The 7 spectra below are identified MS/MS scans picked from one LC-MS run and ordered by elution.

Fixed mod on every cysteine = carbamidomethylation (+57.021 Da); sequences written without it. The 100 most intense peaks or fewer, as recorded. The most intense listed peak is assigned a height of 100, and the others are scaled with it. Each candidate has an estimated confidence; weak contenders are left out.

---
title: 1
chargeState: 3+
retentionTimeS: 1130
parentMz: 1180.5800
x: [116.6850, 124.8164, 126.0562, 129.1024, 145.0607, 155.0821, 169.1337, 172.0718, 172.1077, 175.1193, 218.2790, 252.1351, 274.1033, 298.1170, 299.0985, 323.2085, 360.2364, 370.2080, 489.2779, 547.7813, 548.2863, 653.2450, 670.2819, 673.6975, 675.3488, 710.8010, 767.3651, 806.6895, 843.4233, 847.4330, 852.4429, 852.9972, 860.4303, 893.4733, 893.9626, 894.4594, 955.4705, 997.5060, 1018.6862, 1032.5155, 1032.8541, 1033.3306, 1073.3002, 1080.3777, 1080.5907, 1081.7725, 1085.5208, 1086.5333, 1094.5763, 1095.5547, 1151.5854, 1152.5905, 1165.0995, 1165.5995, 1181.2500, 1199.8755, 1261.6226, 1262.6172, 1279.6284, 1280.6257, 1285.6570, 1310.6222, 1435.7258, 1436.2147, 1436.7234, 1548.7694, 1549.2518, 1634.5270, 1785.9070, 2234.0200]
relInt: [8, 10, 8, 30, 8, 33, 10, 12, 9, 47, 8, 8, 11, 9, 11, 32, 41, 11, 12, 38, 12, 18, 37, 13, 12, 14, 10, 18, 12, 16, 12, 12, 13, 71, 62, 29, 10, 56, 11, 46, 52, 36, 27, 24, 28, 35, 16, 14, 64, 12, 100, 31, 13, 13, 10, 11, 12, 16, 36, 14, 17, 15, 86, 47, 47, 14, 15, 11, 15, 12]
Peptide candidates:
#1 GNSGEPGAPGSKGDTGAKGEPGPVGVQGPPGPAGEEGKR - very likely
Interpreted peaks: 175.1193 y_1, 360.2364 y_3, 489.2779 y_4, 675.3488 y_6, 843.4233 y_8, 997.5060 y_10, 1094.5763 y_11, 547.7813 y_11(2+), 1151.5854 y_12, 1279.6284 y_13, 1435.7258 y_15, 1785.9070 y_19, 893.4733 y_19(2+), 1165.0995 y_25(2+), 172.0718 b_2, 670.2819 b_8, 172.1077 y_3-NH3(2+), 1261.6226 y_13-H2O, 1262.6172 y_13-NH3, 298.1170 b_4-H2O, 299.0985 b_4-NH3, 653.2450 b_8-NH3, 145.0607 int. SG, 155.0821 int. PG, 252.1351 int. PGP, 274.1033 int. SGE, 370.2080 int. PGSK, 548.2863 y_11(2+) 13C, 1152.5905 y_12 13C, 1165.5995 y_25(2+) 13C, 1280.6257 y_13 13C, 1436.7234 y_15 13C

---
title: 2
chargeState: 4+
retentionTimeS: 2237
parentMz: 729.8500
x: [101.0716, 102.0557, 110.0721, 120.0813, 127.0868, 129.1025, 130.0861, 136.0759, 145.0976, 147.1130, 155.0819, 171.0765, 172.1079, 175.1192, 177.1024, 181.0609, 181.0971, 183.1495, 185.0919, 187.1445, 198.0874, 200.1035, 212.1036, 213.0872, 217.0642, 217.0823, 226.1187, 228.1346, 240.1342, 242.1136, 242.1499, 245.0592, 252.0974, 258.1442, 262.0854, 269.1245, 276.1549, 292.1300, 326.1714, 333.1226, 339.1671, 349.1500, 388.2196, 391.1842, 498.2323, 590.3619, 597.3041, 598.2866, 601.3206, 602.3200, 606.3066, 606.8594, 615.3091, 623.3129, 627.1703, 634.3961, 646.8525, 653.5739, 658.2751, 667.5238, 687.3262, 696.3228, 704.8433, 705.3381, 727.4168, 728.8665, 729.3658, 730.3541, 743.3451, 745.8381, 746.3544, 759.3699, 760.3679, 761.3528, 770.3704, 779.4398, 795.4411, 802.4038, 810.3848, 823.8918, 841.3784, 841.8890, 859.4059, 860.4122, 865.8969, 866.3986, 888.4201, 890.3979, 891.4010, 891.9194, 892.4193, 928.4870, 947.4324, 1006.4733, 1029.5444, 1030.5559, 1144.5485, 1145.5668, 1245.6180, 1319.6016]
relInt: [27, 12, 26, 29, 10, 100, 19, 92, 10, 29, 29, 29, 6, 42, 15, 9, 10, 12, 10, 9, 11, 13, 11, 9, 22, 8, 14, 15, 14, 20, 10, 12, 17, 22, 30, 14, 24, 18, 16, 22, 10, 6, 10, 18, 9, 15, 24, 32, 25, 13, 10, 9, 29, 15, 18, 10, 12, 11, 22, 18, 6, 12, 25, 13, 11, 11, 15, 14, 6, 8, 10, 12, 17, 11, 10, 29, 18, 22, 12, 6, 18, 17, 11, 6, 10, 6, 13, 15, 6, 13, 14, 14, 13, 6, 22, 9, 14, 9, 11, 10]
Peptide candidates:
#1 QATTNVYQVQTGSEYTDTSNHSSLKR via the M+1 peak - very likely
Interpreted peaks: 175.1192 y_1, 590.3619 y_5, 727.4168 y_6, 928.4870 y_8, 1029.5444 y_9, 1245.6180 y_11, 623.3129 y_11(2+), 704.8433 y_12(2+), 891.9194 y_16(2+), 200.1035 b_2, 615.3091 b_6, 696.3228 y_12-NH3(2+), 947.4324 y_17-NH3(2+), 498.2323 b_5-H2O, 597.3041 b_6-H2O, 598.2866 b_6-NH3, 760.3679 b_7-H2O, 761.3528 b_7-NH3, 888.4201 b_8-H2O, 101.0716 a_1, 172.1079 a_2, 102.0557 E immonium, 110.0721 H immonium, 136.0759 Y immonium, 892.4193 y_16(2+) 13C, 1030.5559 y_9 13C

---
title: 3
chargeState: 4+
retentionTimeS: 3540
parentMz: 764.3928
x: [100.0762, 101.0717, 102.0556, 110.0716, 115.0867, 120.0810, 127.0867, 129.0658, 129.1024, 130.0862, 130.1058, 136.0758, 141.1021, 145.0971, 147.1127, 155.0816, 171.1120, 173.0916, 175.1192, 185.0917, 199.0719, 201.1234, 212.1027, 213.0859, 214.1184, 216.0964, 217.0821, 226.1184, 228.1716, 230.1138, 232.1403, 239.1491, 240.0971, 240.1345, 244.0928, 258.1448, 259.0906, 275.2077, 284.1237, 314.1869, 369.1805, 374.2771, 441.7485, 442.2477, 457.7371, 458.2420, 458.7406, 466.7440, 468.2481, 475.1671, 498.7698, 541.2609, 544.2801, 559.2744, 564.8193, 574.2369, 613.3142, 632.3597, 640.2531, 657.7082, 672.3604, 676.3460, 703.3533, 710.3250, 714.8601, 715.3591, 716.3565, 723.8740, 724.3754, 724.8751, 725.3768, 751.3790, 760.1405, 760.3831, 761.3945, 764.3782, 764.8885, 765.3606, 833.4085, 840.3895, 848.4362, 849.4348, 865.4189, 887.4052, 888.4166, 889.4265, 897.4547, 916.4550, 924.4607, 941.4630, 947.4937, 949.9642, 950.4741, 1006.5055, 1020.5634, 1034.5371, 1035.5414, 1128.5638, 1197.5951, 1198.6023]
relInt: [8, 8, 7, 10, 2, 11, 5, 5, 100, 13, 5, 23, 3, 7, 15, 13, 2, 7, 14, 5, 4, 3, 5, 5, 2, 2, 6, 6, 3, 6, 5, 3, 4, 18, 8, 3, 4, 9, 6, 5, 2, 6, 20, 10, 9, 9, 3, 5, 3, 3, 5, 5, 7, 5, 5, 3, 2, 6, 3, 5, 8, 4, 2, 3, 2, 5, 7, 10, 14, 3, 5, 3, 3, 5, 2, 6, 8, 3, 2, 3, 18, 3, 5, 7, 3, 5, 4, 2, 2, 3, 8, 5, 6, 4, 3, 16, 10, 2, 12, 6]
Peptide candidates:
#1 ATEKELKDQLSEQTQKYSVSEEEVKK - near certain
Interpreted peaks: 147.1127 y_1, 275.2077 y_2, 374.2771 y_3, 632.3597 y_5, 848.4362 y_7, 947.4937 y_8, 1034.5371 y_9, 1197.5951 y_10, 949.9642 y_16(2+), 1006.5055 y_17(2+), 173.0916 b_2, 559.2744 b_5, 672.3604 b_6, 865.4189 b_15(2+), 703.3533 b_18(3+), 129.1024 y_1-H2O, 130.0862 y_1-NH3, 833.4085 y_14-NH3(2+), 941.4630 y_16-NH3(2+), 155.0816 b_2-H2O, 284.1237 b_3-H2O, 541.2609 b_5-H2O, 897.4547 b_8-H2O, 613.3142 b_11-H2O(2+), 145.0971 a_2, 760.1405 p-NH3(4+), 475.1671 int. SEEE, 101.0717 Q immonium, 102.0556 E immonium, 136.0758 Y immonium, 130.1058 y_1-H2O 13C, 849.4348 y_7 13C, 950.4741 y_16(2+) 13C, 1035.5414 y_9 13C, 1198.6023 y_10 13C

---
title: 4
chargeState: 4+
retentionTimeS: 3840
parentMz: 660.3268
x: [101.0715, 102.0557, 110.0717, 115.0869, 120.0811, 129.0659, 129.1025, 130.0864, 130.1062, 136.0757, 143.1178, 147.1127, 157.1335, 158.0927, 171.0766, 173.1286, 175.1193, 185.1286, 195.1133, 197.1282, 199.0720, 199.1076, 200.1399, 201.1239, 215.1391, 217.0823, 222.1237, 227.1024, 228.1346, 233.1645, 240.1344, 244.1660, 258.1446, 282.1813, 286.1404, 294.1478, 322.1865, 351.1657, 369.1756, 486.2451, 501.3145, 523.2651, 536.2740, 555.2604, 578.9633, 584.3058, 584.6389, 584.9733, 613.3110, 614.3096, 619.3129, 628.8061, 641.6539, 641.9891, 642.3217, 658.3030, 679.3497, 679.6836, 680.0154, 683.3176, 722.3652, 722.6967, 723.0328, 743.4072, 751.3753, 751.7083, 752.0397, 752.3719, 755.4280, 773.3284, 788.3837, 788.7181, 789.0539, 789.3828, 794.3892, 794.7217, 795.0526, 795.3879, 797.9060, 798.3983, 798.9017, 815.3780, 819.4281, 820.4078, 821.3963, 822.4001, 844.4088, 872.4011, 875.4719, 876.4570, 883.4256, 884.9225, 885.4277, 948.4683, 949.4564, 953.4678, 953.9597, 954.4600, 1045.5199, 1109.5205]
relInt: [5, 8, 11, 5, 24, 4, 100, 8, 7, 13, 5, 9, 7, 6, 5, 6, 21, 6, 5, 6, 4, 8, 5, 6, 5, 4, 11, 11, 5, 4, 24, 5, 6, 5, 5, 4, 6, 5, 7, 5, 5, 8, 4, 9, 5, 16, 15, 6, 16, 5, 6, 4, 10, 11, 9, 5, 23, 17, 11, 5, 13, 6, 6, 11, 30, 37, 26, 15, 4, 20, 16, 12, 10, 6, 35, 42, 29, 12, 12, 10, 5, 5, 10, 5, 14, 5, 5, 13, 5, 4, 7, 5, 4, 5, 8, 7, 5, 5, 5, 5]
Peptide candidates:
#1 EKESELGDRPLQVGERSDYAGFR - near certain
Interpreted peaks: 175.1193 y_1, 322.1865 y_2, 613.3110 y_5, 815.3780 y_7, 486.2451 y_8(2+), 628.8061 y_11(2+), 797.9060 y_14(2+), 584.3058 y_15(3+), 641.6539 y_17(3+), 679.3497 y_18(3+), 722.3652 y_19(3+), 751.3753 y_20(3+), 794.3892 y_21(3+), 258.1446 b_2, 158.0927 y_1-NH3, 953.4678 y_8-H2O, 240.1344 b_2-H2O, 369.1756 b_3-H2O, 619.3129 b_11-NH3(2+), 102.0557 a_1, 286.1404 int. LGD, 101.0715 Q immonium, 120.0811 F immonium, 136.0757 Y immonium, 584.6389 y_15(3+) 13C, 584.9733 y_15(3+) 13C2, 614.3096 y_5 13C, 641.9891 y_17(3+) 13C, 642.3217 y_17(3+) 13C2, 679.6836 y_18(3+) 13C, 680.0154 y_18(3+) 13C2, 722.6967 y_19(3+) 13C, 723.0328 y_19(3+) 13C2, 751.7083 y_20(3+) 13C, 752.0397 y_20(3+) 13C2, 752.3719 y_20(3+) 13C3, 794.7217 y_21(3+) 13C, 795.0526 y_21(3+) 13C2, 795.3879 y_21(3+) 13C3

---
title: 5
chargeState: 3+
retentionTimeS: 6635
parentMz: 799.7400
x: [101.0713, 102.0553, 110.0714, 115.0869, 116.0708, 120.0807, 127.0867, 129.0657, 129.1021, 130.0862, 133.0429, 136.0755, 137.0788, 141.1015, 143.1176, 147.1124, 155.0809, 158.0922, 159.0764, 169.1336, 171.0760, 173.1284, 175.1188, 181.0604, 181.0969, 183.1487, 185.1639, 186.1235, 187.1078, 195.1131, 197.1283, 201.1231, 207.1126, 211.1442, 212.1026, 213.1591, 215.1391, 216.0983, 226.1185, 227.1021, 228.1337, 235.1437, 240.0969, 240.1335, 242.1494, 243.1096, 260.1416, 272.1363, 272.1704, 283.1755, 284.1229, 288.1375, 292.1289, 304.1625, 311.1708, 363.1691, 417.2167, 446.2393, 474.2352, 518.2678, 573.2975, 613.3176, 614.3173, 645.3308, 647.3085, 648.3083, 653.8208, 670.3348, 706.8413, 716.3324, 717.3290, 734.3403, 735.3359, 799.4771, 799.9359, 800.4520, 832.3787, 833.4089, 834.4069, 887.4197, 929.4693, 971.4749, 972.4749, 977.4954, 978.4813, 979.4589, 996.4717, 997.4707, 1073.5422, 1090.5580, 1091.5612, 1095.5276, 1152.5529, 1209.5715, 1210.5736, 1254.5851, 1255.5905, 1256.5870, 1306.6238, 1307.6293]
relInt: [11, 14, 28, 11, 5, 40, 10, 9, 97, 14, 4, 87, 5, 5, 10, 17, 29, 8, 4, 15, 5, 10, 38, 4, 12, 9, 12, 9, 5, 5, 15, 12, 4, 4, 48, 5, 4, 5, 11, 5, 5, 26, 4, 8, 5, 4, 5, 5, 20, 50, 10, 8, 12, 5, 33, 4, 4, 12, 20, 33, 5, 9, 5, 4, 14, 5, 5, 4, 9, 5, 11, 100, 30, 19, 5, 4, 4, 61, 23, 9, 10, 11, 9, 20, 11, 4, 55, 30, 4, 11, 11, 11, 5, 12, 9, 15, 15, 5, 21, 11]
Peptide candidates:
#1 LKFQNCSVLPGGVYVSETQNR via the M+1 peak - very likely
Interpreted peaks: 175.1188 y_1, 417.2167 y_3, 518.2678 y_4, 647.3085 y_5, 734.3403 y_6, 833.4089 y_7, 996.4717 y_8, 1095.5276 y_9, 1152.5529 y_10, 1209.5715 y_11, 1306.6238 y_12, 653.8208 y_12(2+), 977.4954 b_8, 1090.5580 b_9, 158.0922 y_1-NH3, 272.1363 y_2-NH3, 716.3324 y_6-H2O, 717.3290 y_6-NH3, 978.4813 y_8-H2O, 979.4589 y_8-NH3, 186.1235 b_3-H2O(2+), 1073.5422 b_9-NH3, 127.0867 int. PG-CO, 155.0809 int. PG, 183.1487 int. LP-CO, 185.1639 int. VL-CO, 187.1078 int. SV, 211.1442 int. LP, 212.1026 int. PGG, 213.1591 int. VL, 243.1096 int. QN, 311.1708 int. PGGV, 474.2352 int. PGGVY, 573.2975 int. PGGVYV, 101.0713 Q immonium, 102.0553 E immonium, 120.0807 F immonium, 133.0429 C(cam) immonium, 136.0755 Y immonium, 137.0788 Y immonium 13C, 648.3083 y_5 13C, 834.4069 y_7 13C, 997.4707 y_8 13C, 1091.5612 b_9 13C, 1210.5736 y_11 13C, 1307.6293 y_12 13C

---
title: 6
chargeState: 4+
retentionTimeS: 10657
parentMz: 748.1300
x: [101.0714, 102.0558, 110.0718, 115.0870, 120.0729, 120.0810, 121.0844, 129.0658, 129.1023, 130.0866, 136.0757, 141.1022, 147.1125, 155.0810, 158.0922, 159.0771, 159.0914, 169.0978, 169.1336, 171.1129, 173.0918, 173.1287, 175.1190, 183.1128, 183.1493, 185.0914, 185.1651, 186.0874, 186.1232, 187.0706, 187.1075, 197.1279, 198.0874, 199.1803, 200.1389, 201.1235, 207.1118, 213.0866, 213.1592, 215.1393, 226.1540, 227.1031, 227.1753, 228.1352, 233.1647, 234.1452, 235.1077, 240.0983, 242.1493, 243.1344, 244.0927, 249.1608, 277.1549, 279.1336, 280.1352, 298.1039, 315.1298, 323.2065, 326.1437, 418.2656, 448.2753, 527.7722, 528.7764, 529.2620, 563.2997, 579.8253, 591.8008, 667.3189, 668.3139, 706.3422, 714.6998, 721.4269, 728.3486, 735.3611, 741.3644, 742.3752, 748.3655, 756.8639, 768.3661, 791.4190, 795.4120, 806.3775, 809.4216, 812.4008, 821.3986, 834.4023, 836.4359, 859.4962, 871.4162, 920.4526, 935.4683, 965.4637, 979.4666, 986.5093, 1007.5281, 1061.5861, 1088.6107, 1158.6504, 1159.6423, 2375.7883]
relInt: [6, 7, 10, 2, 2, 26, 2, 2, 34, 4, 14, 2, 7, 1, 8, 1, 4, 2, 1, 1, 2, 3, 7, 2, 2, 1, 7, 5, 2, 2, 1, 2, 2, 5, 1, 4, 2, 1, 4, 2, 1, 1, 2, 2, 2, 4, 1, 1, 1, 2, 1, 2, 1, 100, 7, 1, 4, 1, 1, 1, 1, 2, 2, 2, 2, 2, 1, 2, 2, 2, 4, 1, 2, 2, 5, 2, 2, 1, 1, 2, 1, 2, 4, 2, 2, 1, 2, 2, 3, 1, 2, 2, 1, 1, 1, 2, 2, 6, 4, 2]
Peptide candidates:
#1 NAELKFN[Deamidated]FGEEEFKFPPKDGFVALSK - very likely
Interpreted peaks: 147.1125 y_1, 234.1452 y_2, 418.2656 y_4, 721.4269 y_7, 836.4359 y_8, 1061.5861 y_10, 1158.6504 y_11, 579.8253 y_11(2+), 935.4683 y_24(3+), 186.0874 b_2, 315.1298 b_3, 965.4637 b_8, 129.1023 y_1-H2O, 130.0866 y_1-NH3, 201.1235 y_4-NH3(2+), 298.1039 b_3-NH3, 158.0922 a_2, 102.0558 E immonium, 120.0810 F immonium, 121.0844 F immonium 13C

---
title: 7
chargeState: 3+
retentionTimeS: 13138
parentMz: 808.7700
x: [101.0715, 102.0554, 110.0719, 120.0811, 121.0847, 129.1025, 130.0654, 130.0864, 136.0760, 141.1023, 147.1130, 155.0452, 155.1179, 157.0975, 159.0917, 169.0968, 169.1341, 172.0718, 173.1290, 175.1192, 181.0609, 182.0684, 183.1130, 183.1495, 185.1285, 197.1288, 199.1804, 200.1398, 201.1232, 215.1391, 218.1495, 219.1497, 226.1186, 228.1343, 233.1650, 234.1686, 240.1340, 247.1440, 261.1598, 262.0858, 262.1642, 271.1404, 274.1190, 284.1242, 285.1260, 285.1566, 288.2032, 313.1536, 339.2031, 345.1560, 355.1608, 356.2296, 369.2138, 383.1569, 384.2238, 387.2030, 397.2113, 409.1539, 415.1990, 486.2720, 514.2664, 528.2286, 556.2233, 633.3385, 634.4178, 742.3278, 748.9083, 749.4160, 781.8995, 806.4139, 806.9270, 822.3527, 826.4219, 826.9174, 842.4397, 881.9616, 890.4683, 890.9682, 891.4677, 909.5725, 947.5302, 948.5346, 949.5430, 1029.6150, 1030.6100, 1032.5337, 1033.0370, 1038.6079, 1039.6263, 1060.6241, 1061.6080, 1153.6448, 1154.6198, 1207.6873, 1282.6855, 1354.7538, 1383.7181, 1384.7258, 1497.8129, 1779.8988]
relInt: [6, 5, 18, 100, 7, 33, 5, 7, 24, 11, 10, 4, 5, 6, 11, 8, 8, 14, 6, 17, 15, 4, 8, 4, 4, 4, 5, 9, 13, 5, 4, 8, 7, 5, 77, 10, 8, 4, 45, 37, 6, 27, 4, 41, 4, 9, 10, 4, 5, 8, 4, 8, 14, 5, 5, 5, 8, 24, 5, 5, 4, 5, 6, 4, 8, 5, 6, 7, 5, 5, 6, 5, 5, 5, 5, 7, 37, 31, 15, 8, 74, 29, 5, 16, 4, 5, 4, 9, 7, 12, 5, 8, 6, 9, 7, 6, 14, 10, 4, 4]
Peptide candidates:
#1 LFVGNLPADITEDEFKRLFAK via the M+1 peak - very likely
Interpreted peaks: 147.1130 y_1, 218.1495 y_2, 183.1130 y_3(2+), 909.5725 y_7, 1038.6079 y_8, 1153.6448 y_9, 1282.6855 y_10, 1383.7181 y_11, 748.9083 y_12(2+), 806.4139 y_13(2+), 1779.8988 y_15, 890.4683 y_15(2+), 1032.5337 y_18(2+), 261.1598 b_2, 129.1025 y_1-H2O, 130.0864 y_1-NH3, 200.1398 y_2-H2O, 201.1232 y_2-NH3, 633.3385 y_10-NH3(2+), 881.9616 y_15-NH3(2+), 514.2664 b_5-NH3, 233.1650 a_2, 271.1404 int. VGN, 284.1242 int. PAD, 285.1566 int. GNL, 384.2238 int. VGNL, 102.0554 E immonium, 120.0811 F immonium, 121.0847 F immonium 13C, 234.1686 a_2 13C, 262.1642 b_2 13C, 285.1260 int. PAD 13C, 749.4160 y_12(2+) 13C, 890.9682 y_15(2+) 13C, 891.4677 y_15(2+) 13C2, 1033.0370 y_18(2+) 13C, 1384.7258 y_11 13C

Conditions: Sample species: Homo sapiens. Cells fractionated into secreted, cytoplasmic and nuclear fractions; nuclear proteins digested; data-dependent bottom-up LC-MS/MS on Q Exactive Orbitrap; MaxQuant label-free quantification. Recorded for this sample: material: primary fibroblasts; treatment: untreated control; extract: nuclear protein fraction; method: LC-MS/MS Q Exactive, data-dependent, label-free. Proteins were cut into peptides with trypsin. Peptide fragmentation: HCD.